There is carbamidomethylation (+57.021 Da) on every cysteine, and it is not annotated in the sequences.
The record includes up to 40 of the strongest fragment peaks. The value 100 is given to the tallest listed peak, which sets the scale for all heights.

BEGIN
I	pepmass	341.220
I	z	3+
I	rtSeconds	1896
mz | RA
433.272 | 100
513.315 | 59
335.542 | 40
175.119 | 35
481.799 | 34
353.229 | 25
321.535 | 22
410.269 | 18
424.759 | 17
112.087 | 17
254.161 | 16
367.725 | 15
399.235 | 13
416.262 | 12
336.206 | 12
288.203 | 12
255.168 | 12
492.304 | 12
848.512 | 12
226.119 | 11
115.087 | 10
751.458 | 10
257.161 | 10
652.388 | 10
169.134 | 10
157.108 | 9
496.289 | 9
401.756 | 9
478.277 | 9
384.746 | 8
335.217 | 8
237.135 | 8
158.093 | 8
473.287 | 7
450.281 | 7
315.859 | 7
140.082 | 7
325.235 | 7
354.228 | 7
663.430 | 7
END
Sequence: RPVRPQIR
Certainty: 0.90
Modified residues: none
Calculated mass: 1020.6305 Da
Intensity explained: 77%
Organism: Homo sapiens
Residues whose order the peaks leave open: none
Explained peaks: 175.119 = y1+, 288.203 = y2+, 416.262 = y3+, 513.315 = y4+, 257.161 = y4++, 384.746 = y6++, 433.272 = y7++, 254.161 = b2+, 353.229 = b3+, 255.168 = b4++, 367.725 = b6++, 157.108 = y1-H2O+, 158.093 = y1-NH3+, 399.235 = y3-NH3+, 496.289 = y4-NH3+, 652.388 = y5-NH3+, 751.458 = y6-NH3+, 848.512 = y7-NH3+, 424.759 = y7-NH3++, 237.135 = b2-NH3+, 336.206 = b3-NH3+, 492.304 = b4-NH3+, 325.235 = a3+, 335.542 = precursor-NH3+++, 226.119 = int PQ, 450.281 = int PVRP, 112.087 = immonium R-NH3

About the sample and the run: This sample is of Homo sapiens origin. Peptide fragmentation: HCD.